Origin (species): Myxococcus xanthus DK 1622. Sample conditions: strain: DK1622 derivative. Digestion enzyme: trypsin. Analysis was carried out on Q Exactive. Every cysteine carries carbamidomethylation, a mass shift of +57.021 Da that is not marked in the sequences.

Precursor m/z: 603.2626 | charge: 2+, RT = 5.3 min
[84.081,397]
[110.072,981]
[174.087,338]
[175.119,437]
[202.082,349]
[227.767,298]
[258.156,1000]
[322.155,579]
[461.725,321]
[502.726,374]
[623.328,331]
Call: NSTSEHIDM[+15.9949]R
Certainty: probable, 90%
Mods: oxidation on M9 | Elemental formula: C46H76N16O20S | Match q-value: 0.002 | Protein's organism: Myxococcus xanthus | Precursor neutral mass: 1204.511 Da | Residues whose order the peaks leave open: N1-S2, T3-D8
What each peak is:
- imm. H, 110.072
- a2, 174.087
- y1, 175.119
- b2, 202.082
- y2-CH4SO, 258.156
- y2, 322.155
- y8++, 502.726
- y5-CH4SO, 623.328